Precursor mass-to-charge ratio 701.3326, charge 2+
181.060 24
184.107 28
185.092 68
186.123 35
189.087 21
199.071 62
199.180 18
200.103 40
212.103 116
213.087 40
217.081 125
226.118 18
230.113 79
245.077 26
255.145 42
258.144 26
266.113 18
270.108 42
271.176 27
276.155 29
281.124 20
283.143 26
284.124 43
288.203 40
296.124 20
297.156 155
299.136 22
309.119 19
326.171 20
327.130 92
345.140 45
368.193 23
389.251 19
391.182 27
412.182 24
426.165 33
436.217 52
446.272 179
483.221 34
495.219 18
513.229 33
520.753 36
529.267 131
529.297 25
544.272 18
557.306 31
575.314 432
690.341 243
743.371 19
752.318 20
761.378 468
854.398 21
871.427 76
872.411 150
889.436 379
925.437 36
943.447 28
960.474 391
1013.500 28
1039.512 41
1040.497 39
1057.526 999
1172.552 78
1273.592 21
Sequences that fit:
* GATDPAQADEGTIR - secure, 99%
Elemental formula: C56H92N18O24; Calculated monoisotopic mass: 1400.6532 Da; Bonds covered: 11 of 13; Neutral mass: 1400.651 Da; Specificity: one end was not made by the enzyme; Stretches of unproven order: G1-A2, I13-R14
Assigned peaks: 185.092 int. DP-CO; 189.087 int. TD-CO; 199.071 int. TD-H2O; 200.103 int. AQ; 212.103 b3-H2O; 213.087 int. DP; 217.081 int. TD; 230.113 b3; 245.077 int. DE; 271.176 y2-NH3; 284.124 int. DPA; 288.203 y2; 297.156 int. PAQ; 327.130 b4-H2O; 345.140 b4; 368.193 int. PAQA; 389.251 y3; 412.182 int. DPAQ; 436.217 y8-H2O 2+; 446.272 y4; 483.221 int. PAQAD; 495.219 b6-H2O; 513.229 b6; 520.753 y10-NH3 2+; 529.267 y10 2+; 557.306 y5-H2O; 575.314 y5; 690.341 y6; 743.371 y7-H2O; 761.378 y7; 871.427 y8-H2O; 872.411 y8-NH3; 889.436 y8; 943.447 y9-NH3; 960.474 y9; 1039.512 y10-H2O; 1040.497 y10-NH3; 1057.526 y10; 1172.552 y11; 1273.592 y12

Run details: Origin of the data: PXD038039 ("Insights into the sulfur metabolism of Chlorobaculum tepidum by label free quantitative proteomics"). The sample was taken from Chlorobaculum tepidum TLS. Sample details: material: whole cell lysate; time: 40 hours post incubation. Digestion of the proteins employed trypsin. Fragmentation: HCD.